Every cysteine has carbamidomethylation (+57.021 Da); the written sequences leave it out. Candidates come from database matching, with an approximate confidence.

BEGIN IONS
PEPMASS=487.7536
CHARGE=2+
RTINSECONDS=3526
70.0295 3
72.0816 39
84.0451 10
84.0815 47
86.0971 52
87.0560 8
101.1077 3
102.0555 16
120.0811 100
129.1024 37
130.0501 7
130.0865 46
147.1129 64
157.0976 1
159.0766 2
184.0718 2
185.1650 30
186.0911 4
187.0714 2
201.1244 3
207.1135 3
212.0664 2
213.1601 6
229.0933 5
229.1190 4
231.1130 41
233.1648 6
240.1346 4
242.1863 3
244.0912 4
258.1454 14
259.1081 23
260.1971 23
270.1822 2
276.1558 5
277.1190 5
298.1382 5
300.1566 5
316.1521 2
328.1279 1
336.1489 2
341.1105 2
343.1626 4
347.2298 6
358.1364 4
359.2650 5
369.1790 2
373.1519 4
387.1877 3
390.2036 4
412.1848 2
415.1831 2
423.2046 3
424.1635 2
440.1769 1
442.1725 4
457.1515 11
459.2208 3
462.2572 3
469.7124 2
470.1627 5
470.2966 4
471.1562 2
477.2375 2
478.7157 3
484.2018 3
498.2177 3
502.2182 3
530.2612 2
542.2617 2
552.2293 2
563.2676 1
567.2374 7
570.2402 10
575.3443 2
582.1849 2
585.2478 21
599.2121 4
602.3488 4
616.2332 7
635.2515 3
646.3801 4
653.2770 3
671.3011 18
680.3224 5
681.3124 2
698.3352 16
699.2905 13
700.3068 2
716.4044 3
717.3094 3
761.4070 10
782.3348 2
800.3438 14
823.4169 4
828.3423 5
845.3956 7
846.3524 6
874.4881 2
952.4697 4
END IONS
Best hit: [-17.0265]-QFNNEVLK
Estimated probability: 98%
Also possible: none
Elemental formula: C44H67N11O14; Precursor mass error: +5.9 ppm; Matched intensity: 66%; Bonds covered: 5 of 7; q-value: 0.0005; Precursor neutral mass: 973.493 Da
Peak annotations:
m/z 72.08: V immonium
m/z 84.05: a1
m/z 84.08: K-NH3 immonium
m/z 86.10: L/I immonium
m/z 87.06: N immonium
m/z 101.11: K immonium
m/z 102.06: E immonium
m/z 120.08: F immonium
m/z 129.10: y1-H2O
m/z 130.09: y1-NH3
m/z 147.11: y1
m/z 185.17: internal-VL-CO
m/z 201.12: internal-EV-CO
m/z 213.16: internal-VL
m/z 229.09: internal-NN
m/z 229.12: internal-EV
m/z 231.11: a2
m/z 242.19: y2-H2O
m/z 244.09: internal-NE
m/z 259.11: b2
m/z 260.20: y2
m/z 343.16: internal-NEV
m/z 358.14: internal-NNE
m/z 359.27: y3
m/z 373.15: b3
m/z 470.16: b4-NH3
m/z 470.30: y4-H2O
m/z 599.21: b5-NH3
m/z 602.35: y5
m/z 616.23: b5
m/z 716.40: y6

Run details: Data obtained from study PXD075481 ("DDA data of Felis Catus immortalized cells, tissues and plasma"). The sample was prepared from Felis catus. Resource study building a PeptideAtlas of the domestic cat proteome from immortalized feline cell lines, several tissues and serum using DDA proteomics. Tissues come from a single healthy cat, acquired as technical replicate runs; the aim is identification coverage, not comparison between groups. Sample conditions: material: brain tissue; health: healthy. The sample was digested using trypsin. Acquired on Q Exactive HF with HCD.